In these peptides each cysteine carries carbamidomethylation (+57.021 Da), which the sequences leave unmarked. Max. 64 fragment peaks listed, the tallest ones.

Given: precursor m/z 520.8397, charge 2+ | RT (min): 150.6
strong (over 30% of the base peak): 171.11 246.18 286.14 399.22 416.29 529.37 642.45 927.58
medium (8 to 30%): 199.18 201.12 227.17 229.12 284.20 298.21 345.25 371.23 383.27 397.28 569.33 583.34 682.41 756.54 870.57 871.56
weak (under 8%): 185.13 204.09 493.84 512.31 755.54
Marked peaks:
286.14: b(3)
642.45: y(6)
399.22: b(4)
171.11: b(2)
397.28: int LAIV
371.23: a(4)
298.21: int LAI
583.34: b(6)
201.12: int ID-CO
284.20: int AIV
870.57: y(8)
682.41: b(7)
229.12: int ID
383.27: int AIVV
755.54: y(7)
185.13: int LA
Proposed sequence: GIDLAIVVIK
How sure: moderate, 65%
Lower-ranked matches: GIDLIAVVIK (very weak, 35%)
Measured neutral mass: 1039.665 Da

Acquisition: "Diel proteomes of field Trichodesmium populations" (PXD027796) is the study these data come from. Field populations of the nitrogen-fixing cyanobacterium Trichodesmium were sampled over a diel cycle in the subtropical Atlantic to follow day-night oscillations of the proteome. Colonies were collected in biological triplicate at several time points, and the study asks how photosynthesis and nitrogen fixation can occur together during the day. The digesting enzyme was trypsin. Source instrument: Q Exactive HF.